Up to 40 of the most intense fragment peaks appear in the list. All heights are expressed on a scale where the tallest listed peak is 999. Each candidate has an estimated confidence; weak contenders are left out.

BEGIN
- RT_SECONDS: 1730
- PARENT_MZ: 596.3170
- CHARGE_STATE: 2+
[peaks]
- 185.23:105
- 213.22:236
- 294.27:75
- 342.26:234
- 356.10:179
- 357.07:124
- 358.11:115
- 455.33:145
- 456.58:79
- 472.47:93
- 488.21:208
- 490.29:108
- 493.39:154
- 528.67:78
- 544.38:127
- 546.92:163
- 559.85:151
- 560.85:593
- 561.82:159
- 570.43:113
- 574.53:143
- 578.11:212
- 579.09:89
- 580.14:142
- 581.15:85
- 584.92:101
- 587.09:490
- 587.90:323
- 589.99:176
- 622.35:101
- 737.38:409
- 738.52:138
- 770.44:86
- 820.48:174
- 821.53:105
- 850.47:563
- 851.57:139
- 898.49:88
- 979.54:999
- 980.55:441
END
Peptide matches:
  VLELDEAQFK: very strong, 99%
Modifications: none
Cleavages seen: 8 of 9
Precursor neutral mass: 1190.619 Da
Order not shown by the fragments: F9-K10
Matched peaks: 185.23 = a2; 213.22 = b2; 294.27 = y2; 342.26 = b3; 455.33 = b4; 490.29 = y8^2; 493.39 = y4; 546.92 = y9^2; 570.43 = b5; 587.09 = parent-H2O^2; 622.35 = y5; 737.38 = y6; 738.52 = y6 M+1; 770.44 = b7; 850.47 = y7; 851.57 = y7 M+1; 898.49 = b8; 979.54 = y8; 980.55 = y8 M+1

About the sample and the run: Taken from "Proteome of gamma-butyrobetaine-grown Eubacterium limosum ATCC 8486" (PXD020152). The biological source of the sample is Eubacterium limosum. Cells lysed (RIPA, urea/thiourea), TCA precipitated, reduced, alkylated, trypsin digested; online 2D LC (high-pH C18 in 8 fractions, then low-pH C18) on Orbitrap Fusion, data-dependent MS/MS. Digest: trypsin. The instrument was Orbitrap Fusion. MS2 resolution: low (0.5 m/z tolerance).